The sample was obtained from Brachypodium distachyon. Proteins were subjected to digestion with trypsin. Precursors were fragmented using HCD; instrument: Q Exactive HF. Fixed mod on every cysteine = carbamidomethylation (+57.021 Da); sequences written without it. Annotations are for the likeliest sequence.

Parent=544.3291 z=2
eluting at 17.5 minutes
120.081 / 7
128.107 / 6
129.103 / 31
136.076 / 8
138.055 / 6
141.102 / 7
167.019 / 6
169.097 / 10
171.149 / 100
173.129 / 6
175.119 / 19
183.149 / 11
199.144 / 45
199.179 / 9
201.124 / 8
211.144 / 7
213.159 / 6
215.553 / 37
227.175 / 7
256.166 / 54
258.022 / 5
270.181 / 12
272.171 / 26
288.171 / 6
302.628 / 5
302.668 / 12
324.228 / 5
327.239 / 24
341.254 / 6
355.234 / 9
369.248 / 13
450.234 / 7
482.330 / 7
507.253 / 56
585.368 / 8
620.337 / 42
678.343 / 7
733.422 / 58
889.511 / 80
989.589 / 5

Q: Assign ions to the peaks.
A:
171.149 a2
175.119 y1
199.144 b2
199.179 int LL-CO
213.159 int VL
227.175 int LL
256.166 b3
270.181 int GVL
327.239 a4
355.234 b4
369.248 int VGVL
450.234 y4
507.253 y5
620.337 y6
733.422 y7
889.511 y9

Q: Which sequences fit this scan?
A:
1. VVGVLLGTSSR | 0.99